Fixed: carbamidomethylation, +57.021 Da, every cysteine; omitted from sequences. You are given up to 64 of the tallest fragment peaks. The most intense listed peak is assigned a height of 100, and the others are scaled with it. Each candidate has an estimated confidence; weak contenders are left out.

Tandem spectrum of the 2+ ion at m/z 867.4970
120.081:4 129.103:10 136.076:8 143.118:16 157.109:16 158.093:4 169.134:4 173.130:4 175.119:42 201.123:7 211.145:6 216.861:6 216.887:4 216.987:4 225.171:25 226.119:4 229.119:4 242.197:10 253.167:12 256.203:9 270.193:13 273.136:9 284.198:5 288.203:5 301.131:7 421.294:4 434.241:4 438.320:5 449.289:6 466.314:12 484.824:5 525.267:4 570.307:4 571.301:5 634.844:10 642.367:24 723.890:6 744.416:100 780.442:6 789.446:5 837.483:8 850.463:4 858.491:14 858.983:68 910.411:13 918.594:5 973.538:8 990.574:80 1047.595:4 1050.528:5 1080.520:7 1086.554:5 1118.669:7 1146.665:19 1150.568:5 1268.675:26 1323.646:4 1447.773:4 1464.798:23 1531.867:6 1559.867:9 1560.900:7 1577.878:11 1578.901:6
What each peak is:
| m/z | ion |
|---|---|
| 175.119 | y1 |
| 288.203 | y2 |
| 744.416 | y6 |
| 1268.675 | y12 |
| 634.844 | y12^2 |
| 1464.798 | y14 |
| 1577.878 | y15 |
| 789.446 | y15^2 |
| 270.193 | b2 |
| 466.314 | b4 |
| 990.574 | b10 |
| 1047.595 | b11 |
| 1146.665 | b12 |
| 642.367 | b13^2 |
| 1559.867 | b15 |
| 780.442 | b15^2 |
| 157.109 | y1-18 |
| 158.093 | y1-17 |
| 434.241 | y3-17 |
| 571.301 | y4-17 |
| 1447.773 | y14-17 |
| 253.167 | b2-17 |
| 449.289 | b4-17 |
| 242.197 | a2 |
| 438.320 | a4 |
| 1118.669 | a12 |
| 1531.867 | a15 |
| 858.491 | precursor-18^2 |
| 858.983 | precursor-17^2 |
| 201.123 | internal LD-28 |
| 211.145 | internal LP |
| 226.119 | internal PGA |
| 229.119 | internal LD |
| 273.136 | internal HY-28 |
| 301.131 | internal HY |
| 525.267 | internal PGAALD |
| 136.076 | imm Y |
Peptide call: RLPVPGAALDGVHYLR 99%
Elemental formula: C79H128N24O20; Error: +3.3 ppm; Explained intensity: 76%; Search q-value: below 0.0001; Neutral mass: 1732.979 Da

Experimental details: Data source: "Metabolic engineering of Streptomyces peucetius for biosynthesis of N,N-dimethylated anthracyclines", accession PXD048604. Sample source (organism): Streptomyces peucetius subsp. caesius. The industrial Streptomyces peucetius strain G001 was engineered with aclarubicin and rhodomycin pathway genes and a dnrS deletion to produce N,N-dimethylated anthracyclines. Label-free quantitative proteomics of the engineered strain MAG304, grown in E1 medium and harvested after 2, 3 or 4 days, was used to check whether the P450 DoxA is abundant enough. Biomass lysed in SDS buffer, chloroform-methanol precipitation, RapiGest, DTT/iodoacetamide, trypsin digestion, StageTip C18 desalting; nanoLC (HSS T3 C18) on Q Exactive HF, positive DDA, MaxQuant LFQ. Protease for the digest: trypsin. Fragmentation: HCD; instrument: Q Exactive HF.